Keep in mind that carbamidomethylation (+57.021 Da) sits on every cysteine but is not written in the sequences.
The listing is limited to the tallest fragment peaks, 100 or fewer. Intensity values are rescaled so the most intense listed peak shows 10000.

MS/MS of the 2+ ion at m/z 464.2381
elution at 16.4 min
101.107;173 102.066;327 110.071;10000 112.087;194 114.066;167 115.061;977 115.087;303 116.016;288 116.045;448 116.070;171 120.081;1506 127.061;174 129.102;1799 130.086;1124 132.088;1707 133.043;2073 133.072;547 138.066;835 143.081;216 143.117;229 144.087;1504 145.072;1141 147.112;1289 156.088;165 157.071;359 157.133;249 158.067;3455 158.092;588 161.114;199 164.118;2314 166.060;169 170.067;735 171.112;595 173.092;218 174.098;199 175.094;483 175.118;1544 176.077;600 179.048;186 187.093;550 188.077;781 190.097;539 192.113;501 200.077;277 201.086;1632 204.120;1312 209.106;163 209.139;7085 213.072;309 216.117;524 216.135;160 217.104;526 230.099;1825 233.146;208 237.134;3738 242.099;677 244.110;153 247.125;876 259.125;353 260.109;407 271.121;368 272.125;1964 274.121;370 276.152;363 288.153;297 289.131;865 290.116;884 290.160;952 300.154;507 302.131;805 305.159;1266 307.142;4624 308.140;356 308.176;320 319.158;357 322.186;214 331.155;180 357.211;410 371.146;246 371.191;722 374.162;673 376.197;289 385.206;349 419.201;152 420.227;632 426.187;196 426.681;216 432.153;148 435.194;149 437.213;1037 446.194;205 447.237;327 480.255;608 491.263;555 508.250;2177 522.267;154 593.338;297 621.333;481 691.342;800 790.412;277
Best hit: HVAEAICK
Reliability: very strong
Formula: C39H66N12O12S; Calculated mass: 926.4644 Da; Intensity explained: 55%; Bond coverage: 6 of 7; Source protein: Apolipoprotein B-100 (APOB, P04114); Taxon: Homo sapiens; Neutral mass: 926.462 Da
Assigned peaks:
101.107,immonium K
110.071,immonium H
129.102,y1-H2O
130.086,y1-NH3
133.043,immonium C(cam)
143.117,int VA-CO
147.112,y1
171.112,int VA
173.092,int AE-CO
201.086,int AE
209.139,a2
237.134,b2
272.125,int AEA
274.121,int IC
289.131,y2-H2O
290.116,y2-NH3
290.160,b3-H2O
300.154,int VAE
307.142,y2
371.191,int VAEA
385.206,int AEAI
419.201,b4-H2O
420.227,y3
437.213,b4
480.255,a5
491.263,y4
508.250,b5
593.338,a6
621.333,b6
691.342,y6
790.412,y7

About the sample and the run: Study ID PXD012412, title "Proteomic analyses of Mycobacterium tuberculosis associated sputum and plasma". Species listed for the study: Mycobacterium tuberculosis and Homo sapiens. Recorded for this sample: material: blood plasma; extract: FASP tryptic digest. Enzymatic digestion was performed using trypsin. The spectra come from Q Exactive, and fragmentation was by HCD.